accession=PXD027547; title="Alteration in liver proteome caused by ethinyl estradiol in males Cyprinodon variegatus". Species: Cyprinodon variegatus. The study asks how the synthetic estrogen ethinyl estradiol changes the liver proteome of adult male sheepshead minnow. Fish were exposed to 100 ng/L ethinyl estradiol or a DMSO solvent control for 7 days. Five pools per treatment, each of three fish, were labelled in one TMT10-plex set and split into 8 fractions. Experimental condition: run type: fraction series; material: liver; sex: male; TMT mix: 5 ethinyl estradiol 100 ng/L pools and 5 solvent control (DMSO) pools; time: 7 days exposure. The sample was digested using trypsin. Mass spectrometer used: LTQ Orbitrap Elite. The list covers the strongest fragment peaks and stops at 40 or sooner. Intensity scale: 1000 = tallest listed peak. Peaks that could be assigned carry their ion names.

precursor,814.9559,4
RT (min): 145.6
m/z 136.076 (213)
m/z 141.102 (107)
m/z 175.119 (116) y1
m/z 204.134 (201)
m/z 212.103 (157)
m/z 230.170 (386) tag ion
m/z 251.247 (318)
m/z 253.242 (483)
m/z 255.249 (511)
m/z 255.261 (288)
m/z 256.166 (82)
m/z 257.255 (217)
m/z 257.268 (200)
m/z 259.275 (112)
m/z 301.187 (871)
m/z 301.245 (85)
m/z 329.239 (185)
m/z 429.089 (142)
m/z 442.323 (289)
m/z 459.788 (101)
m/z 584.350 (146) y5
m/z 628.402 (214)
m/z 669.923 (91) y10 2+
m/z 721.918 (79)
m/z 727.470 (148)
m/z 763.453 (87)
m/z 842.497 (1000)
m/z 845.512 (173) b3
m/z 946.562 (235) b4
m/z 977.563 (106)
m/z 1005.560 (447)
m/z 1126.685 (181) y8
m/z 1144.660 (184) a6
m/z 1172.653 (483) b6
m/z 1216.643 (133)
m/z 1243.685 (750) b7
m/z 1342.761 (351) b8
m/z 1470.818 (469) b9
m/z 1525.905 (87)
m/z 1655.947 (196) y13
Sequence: (tmt)-EK(tmt)ETPEAVQMMADVLGQK(tmt)PAQLR 0.99
Share of listed intensity explained: 35%